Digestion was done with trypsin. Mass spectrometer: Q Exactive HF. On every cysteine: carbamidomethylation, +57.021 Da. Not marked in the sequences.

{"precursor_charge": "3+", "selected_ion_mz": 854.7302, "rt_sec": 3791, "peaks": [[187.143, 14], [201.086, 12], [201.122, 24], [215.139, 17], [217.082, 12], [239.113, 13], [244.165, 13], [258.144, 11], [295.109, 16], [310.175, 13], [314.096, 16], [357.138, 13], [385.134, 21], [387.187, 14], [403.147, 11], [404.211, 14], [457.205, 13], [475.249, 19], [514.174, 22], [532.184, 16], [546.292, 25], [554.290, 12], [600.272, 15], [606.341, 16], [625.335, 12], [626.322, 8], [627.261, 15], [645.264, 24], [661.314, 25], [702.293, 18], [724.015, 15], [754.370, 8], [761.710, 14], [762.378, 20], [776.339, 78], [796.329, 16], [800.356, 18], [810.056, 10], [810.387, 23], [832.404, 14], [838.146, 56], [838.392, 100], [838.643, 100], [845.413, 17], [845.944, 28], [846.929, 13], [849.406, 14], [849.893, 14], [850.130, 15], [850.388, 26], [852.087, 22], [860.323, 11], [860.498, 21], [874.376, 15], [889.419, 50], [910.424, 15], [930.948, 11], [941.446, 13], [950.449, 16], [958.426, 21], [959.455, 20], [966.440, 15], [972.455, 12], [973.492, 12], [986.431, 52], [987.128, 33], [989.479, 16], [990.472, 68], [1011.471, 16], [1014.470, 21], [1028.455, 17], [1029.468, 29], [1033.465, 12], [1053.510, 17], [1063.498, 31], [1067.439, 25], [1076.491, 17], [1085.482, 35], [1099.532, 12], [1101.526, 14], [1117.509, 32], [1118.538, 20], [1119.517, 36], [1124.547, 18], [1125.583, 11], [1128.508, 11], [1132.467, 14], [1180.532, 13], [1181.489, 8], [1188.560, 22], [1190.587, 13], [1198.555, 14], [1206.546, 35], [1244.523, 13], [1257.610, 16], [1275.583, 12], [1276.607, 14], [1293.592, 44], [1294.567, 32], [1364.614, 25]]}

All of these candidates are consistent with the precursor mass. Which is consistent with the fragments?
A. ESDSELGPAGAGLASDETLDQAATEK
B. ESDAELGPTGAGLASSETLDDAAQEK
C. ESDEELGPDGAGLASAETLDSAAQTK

B, sequence ESDAELGPTGAGLASSETLDDAAQEK.

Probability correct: 0.99
Peak annotations:
| m/z | ion |
|---|---|
| 217.082 | b_2 |
| 258.144 | y_2-H2O |
| 314.096 | b_3-H2O |
| 385.134 | b_4-H2O |
| 387.187 | y_3-NH3 |
| 403.147 | b_4 |
| 404.211 | y_3 |
| 475.249 | y_4 |
| 514.174 | b_5-H2O |
| 532.184 | b_5 |
| 546.292 | y_5 |
| 627.261 | b_6-H2O |
| 645.264 | b_6 |
| 661.314 | y_6 |
| 702.293 | b_7 |
| 776.339 | y_7 |
| 889.419 | y_8 |
| 930.948 | y_19++ |
| 950.449 | y_20-H2O++ |
| 959.455 | y_20++ |
| 972.455 | y_9-H2O |
| 990.472 | y_9 |
| 1028.455 | b_11 |
| 1085.482 | b_12 |
| 1119.517 | y_10 |
| 1180.532 | b_13-H2O |
| 1198.555 | b_13 |
| 1206.546 | y_11 |
| 1275.583 | y_12-H2O |
| 1293.592 | y_12 |
| 1364.614 | y_13 |